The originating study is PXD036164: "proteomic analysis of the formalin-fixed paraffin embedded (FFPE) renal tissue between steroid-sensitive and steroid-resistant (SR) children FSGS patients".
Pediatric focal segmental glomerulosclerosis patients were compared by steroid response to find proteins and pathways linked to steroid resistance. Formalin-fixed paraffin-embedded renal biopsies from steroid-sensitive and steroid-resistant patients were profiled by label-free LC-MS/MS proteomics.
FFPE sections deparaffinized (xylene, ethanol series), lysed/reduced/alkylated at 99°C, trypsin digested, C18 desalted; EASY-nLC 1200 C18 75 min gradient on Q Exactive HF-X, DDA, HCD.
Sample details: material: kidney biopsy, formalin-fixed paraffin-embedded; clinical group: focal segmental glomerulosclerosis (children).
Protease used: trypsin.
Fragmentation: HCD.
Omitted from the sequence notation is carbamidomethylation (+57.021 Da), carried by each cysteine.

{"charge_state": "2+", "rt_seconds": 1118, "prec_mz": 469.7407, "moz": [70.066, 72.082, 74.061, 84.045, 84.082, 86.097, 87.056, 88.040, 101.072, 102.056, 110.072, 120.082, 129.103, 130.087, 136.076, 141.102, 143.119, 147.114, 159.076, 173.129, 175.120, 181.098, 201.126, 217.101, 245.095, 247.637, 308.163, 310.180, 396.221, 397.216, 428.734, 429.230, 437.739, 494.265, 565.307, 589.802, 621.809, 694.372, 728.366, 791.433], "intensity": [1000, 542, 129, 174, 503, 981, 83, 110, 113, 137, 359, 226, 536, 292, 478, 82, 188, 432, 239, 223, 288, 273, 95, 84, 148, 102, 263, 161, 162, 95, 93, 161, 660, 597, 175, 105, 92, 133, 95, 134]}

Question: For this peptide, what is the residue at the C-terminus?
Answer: It is lysine (K).

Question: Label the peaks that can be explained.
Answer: 147.114 -> y1 +K; 310.180 -> y2 +Y; 397.216 -> y3 +S; 494.265 -> y4 +P; 247.637 -> y4++; 694.372 -> y6 +SL; 791.433 -> y7 +P; 396.221 -> y7++; 245.095 -> b2 +M[Oxidation]P; 129.103 -> y1-H2O; 130.087 -> y1-NH3; 181.098 -> b2-CH4SO; 728.366 -> b7-CH4SO; 217.101 -> a2; 437.739 -> precursor-CH4SO++; 173.129 -> int. SL-CO; 201.126 -> int. SL; 70.066 -> imm. P; 84.082 -> imm. K-NH3; 86.097 -> imm. L/I; 136.076 -> imm. Y

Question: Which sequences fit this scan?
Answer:
#1 M[Oxidation]PSLPSYK: 99%

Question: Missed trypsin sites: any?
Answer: Zero.

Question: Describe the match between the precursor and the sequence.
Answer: A theoretical m/z of 469.7362 puts the error at +9.5 ppm.

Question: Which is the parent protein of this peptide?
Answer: Transketolase (TKT, P29401), residues 303 to 310.